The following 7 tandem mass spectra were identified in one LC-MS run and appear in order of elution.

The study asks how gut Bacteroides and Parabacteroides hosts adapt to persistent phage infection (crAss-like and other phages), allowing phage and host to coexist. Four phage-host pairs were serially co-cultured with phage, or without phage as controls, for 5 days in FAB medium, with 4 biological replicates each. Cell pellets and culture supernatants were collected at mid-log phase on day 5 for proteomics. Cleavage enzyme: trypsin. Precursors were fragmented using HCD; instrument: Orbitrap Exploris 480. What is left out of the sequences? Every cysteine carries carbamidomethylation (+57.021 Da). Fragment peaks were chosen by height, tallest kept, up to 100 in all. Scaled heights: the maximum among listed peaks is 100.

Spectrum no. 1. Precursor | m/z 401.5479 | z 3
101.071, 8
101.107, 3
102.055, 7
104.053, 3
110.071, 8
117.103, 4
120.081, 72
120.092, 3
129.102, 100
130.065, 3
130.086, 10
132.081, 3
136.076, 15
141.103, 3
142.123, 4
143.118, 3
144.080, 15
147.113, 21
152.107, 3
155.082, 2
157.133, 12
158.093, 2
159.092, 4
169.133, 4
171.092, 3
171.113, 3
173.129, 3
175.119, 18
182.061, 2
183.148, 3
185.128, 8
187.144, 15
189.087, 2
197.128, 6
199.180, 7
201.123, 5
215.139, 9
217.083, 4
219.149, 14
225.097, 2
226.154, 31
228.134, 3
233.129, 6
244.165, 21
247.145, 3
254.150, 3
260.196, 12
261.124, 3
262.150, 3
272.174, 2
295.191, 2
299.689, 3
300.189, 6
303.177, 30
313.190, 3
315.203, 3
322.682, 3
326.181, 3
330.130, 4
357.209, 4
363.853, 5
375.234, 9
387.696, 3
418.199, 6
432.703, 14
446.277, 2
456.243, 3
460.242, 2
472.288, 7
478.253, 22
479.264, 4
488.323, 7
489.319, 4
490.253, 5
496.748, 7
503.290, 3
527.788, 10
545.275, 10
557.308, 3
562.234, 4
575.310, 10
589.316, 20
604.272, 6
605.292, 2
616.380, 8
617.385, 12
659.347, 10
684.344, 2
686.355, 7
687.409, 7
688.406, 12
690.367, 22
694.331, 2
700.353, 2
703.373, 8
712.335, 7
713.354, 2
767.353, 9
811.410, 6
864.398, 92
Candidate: IPKPYWDQR
Confidence in the match: 0.99
Annotated peaks: imm Q (101.071), imm K (101.107), imm Y (136.076), y1-NH3 (158.093), imm W (159.092), y1 (175.119), a2 (183.148), y2 (303.177), y8(3+) (363.853), y3 (418.199), y6(2+) (432.703), y7(2+) (496.748), y8(2+) (545.275), y5 (767.353), y6 (864.398)

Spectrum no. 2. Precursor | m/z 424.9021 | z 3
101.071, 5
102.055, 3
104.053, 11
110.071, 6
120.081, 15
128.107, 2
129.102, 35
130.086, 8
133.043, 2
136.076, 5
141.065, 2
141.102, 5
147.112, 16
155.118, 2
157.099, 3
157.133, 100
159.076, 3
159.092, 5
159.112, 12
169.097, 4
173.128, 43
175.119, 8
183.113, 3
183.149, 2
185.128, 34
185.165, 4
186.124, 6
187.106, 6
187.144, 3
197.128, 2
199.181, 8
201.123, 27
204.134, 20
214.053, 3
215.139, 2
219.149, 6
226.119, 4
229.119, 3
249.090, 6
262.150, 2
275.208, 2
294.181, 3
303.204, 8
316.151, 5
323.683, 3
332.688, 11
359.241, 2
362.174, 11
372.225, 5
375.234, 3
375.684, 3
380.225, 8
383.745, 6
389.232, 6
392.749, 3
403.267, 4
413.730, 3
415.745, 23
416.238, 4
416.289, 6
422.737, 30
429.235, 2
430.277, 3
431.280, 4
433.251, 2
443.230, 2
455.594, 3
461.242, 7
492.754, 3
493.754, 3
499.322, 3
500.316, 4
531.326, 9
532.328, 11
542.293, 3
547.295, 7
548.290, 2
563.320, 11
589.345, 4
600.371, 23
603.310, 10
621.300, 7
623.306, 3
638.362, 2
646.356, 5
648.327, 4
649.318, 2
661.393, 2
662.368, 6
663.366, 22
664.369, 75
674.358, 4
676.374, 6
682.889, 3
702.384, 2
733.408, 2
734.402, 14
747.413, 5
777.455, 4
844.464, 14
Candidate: TVDIPASWAGKK
Confidence in the match: 0.99
Annotated peaks: y1-H2O (129.102), y1-NH3 (130.086), y1 (147.112), imm W (159.092), a2 (173.128), b2-H2O (183.113), b2 (201.123), y2 (275.208), b3 (316.151), y4 (403.267), y8-H2O(2+) (413.730), y8(2+) (422.737), b4 (429.235), y5 (589.345), y6 (676.374), y7 (747.413), y8 (844.464)
Looks chimeric with: ALTM(+15.99)LVGK, charge 2, m/z 424.75; its peaks: b2 (185.128), y2 (204.134), y3 (303.204), y4 (416.289), y5 (563.320), y6 (664.369), b7 (702.384), y7 (777.455)

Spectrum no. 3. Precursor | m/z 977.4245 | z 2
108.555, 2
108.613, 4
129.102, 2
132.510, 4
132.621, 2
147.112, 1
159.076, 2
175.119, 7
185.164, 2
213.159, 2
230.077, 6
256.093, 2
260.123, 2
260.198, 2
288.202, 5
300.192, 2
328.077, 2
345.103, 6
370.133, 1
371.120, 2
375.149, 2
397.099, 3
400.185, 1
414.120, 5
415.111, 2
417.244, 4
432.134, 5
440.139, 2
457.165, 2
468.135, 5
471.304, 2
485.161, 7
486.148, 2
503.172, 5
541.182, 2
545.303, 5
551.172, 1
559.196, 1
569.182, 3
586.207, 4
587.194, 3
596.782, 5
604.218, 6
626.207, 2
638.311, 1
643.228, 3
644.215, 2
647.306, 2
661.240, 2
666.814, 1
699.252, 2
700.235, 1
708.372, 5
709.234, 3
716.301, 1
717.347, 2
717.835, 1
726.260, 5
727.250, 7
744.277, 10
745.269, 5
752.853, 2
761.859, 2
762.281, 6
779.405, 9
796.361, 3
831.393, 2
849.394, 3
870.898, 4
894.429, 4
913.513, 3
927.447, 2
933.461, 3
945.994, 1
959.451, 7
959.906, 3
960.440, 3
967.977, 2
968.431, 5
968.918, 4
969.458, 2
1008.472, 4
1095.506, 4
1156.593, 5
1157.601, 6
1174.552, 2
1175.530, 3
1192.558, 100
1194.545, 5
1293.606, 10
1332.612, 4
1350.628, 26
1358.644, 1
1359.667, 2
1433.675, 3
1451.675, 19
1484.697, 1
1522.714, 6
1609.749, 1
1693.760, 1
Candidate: DNDSATGTPSNDAYQEIR
Confidence in the match: 0.99
Annotated peaks: internal SA (159.076), y1 (175.119), b2 (230.077), internal SAT (260.123), y2 (288.202), b3-NH3 (328.077), b3 (345.103), internal DSAT (375.149), internal TPSN (400.185), b4-H2O (414.120), b4-NH3 (415.111), y3 (417.244), b4 (432.134), b5-H2O (485.161), b5-NH3 (486.148), b5 (503.172), y4 (545.303), b6-H2O (586.207), b6-NH3 (587.194), y10(2+) (596.782), b6 (604.218), b7-H2O (643.228), b7-NH3 (644.215), y11(2+) (647.306), b7 (661.240), y12-H2O(2+) (666.814), y5 (708.372), b8-H2O (744.277), b8-NH3 (745.269), y14-H2O(2+) (752.853), y14(2+) (761.859), b8 (762.281), y6 (779.405), y7 (894.429), prec-NH3(2+) (968.918), y8 (1008.472), y9 (1095.506), y10-H2O (1174.552), y10-NH3 (1175.530), y10 (1192.558), y11 (1293.606), y12-H2O (1332.612), y12 (1350.628), y13-H2O (1433.675), y13 (1451.675), y14 (1522.714), y15 (1609.749)

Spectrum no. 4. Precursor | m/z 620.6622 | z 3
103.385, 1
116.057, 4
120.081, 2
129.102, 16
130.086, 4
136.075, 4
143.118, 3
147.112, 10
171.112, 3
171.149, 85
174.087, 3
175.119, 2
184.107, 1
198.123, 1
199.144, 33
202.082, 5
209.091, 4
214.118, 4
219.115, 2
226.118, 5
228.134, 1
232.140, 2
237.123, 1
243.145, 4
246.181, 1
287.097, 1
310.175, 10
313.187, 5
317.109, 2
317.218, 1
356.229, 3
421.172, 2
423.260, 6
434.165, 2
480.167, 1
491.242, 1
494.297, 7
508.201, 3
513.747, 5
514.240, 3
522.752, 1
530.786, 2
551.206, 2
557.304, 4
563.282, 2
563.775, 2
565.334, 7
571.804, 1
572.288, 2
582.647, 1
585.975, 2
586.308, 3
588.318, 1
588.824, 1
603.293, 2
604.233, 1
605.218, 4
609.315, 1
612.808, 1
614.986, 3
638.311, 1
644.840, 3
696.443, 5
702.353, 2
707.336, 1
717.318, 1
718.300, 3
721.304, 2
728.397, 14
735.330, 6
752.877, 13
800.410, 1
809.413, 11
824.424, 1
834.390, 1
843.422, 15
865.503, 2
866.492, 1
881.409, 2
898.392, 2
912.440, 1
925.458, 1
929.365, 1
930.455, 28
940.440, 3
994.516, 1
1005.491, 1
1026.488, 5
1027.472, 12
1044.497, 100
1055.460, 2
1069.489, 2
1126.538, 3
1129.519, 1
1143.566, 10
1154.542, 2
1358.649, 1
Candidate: NKITDLDETVREEGIK
Confidence in the match: 0.90
Annotated peaks: y1-H2O (129.102), y1-NH3 (130.086), y1 (147.112), b2-NH3 (226.118), b2 (243.145), y3 (317.218), b3 (356.229), y9(2+) (530.786), y15(3+) (582.647), prec-NH3(3+) (614.986), y11(2+) (644.840), y12(2+) (702.353), y13(2+) (752.877), b7 (800.410), y14(2+) (809.413)

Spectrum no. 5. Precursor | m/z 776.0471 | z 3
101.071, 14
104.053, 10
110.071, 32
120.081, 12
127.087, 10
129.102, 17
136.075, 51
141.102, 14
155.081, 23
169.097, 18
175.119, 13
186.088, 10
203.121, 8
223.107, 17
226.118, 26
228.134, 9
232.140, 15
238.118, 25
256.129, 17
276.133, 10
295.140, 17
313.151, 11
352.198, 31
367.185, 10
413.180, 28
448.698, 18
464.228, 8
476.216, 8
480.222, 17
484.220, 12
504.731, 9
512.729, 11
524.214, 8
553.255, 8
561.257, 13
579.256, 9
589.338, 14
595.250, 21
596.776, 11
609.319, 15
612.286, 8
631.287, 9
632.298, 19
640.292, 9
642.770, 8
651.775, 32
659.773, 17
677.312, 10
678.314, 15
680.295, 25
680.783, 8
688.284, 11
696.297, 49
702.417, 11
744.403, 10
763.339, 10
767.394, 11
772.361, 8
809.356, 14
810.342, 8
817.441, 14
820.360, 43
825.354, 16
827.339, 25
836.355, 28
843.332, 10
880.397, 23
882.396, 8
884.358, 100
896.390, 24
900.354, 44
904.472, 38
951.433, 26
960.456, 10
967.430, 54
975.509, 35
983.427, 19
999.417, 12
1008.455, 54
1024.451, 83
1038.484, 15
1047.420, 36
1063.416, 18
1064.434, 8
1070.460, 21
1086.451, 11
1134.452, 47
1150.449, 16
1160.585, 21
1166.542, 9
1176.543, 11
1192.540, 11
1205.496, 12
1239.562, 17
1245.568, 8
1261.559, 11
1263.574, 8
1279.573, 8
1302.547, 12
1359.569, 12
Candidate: VMIHQPM(+15.99)GGAQGQASDIEITAR
Confidence in the match: 0.98
Annotated peaks: imm Q (101.071), imm M (104.053), imm H (110.071), y1 (175.119), a2 (203.121), b5 (609.319), b12(2+) (612.286), y6 (702.417), y7 (817.441), y8 (904.472), y9 (975.509), b10 (1038.484), y11 (1160.585), b11 (1166.542)
Looks chimeric with: TLHPDNM(+15.99)AAGPASYGMTDTM(+15.99)GR, charge 3, m/z 776.00; its peaks: y2 (232.140), b3 (352.198), y4 (480.222), y5 (595.250), y6 (696.297), b7 (825.354), y7 (827.339), y8 (884.358), b8 (896.390), b9 (967.430), b10 (1024.451), y9 (1047.420), y10 (1134.452), b12 (1192.540), y11 (1205.496), b13 (1279.573), y12 (1302.547), y13 (1359.569)

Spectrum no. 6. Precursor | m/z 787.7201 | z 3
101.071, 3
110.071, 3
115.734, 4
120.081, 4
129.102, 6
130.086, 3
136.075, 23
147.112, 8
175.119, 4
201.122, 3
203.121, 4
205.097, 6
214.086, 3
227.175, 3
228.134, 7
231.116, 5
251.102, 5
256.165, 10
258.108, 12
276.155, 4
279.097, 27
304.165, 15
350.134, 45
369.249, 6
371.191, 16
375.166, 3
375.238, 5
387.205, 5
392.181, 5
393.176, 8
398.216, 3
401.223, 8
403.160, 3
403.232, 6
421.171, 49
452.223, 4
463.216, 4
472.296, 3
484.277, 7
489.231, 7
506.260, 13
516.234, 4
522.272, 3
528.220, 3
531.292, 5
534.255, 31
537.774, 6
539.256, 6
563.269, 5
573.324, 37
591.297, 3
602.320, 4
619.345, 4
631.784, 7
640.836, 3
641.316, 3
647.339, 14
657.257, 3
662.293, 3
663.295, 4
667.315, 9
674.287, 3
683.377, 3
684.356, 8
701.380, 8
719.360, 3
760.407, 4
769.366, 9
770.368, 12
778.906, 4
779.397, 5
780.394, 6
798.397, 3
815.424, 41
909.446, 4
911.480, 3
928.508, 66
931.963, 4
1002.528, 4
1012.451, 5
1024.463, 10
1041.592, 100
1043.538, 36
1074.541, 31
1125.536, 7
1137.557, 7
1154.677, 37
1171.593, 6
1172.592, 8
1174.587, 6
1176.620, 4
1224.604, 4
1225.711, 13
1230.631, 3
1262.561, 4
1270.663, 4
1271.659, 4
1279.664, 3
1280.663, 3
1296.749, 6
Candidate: EVCTAHNTVLVLDEIQSGYGR
Confidence in the match: 0.90
Annotated peaks: imm Q (101.071), imm H (110.071), imm Y (136.075), y1 (175.119), a2 (201.122), y4 (452.223), y5 (539.256), b10(2+) (563.269), y6 (667.315), y7 (780.394), y8 (909.446), b9 (1012.451), y9 (1024.463), b10 (1125.536), y10 (1137.557), b11 (1224.604)
Looks chimeric with: YDAAIILNQPSLEK, charge 2, m/z 787.92; its peaks: y1 (147.112), y2 (276.155), b2 (279.097), b3 (350.134), b4 (421.171), b5 (534.255), y5 (573.324), b6 (647.339), y6 (701.380), y7 (815.424), y8 (928.508), b9 (1002.528), y9 (1041.592), y10 (1154.677), y11 (1225.711), y12 (1296.749)

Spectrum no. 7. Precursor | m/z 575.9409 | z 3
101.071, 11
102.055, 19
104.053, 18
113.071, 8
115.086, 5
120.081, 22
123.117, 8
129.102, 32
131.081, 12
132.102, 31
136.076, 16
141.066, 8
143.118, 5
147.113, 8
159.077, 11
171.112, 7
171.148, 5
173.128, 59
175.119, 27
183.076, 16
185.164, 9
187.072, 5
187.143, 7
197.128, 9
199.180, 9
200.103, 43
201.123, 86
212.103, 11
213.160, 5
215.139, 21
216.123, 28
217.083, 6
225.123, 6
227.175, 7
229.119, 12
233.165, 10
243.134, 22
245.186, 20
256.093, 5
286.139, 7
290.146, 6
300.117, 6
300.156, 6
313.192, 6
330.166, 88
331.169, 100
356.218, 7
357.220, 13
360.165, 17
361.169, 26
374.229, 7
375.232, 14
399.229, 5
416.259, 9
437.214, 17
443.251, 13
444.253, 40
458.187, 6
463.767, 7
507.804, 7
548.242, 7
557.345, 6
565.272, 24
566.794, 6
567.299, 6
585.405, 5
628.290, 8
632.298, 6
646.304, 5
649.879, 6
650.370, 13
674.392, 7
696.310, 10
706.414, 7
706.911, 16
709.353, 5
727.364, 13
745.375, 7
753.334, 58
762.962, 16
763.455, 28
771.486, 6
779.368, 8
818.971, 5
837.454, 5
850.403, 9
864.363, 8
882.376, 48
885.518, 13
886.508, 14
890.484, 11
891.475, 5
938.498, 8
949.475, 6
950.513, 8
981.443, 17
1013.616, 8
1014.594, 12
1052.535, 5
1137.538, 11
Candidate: GTDTTIGVVEGMQFDR
Confidence in the match: 0.99
Annotated peaks: imm Q (101.071), imm E (102.055), imm M (104.053), imm F (120.081), a2 (131.081), b2-H2O (141.066), b2 (159.077), y1 (175.119), b3-H2O (256.093), internal VEG (286.139), y2 (290.146), y3 (437.214), b5-H2O (458.187), y4-NH3 (548.242), y4 (565.272), b7-H2O (628.290), b7 (646.304), y5 (696.310), b8-H2O (727.364), b8 (745.375), y6 (753.334), y7-H2O (864.363), y7 (882.376), y8 (981.443), y10 (1137.538)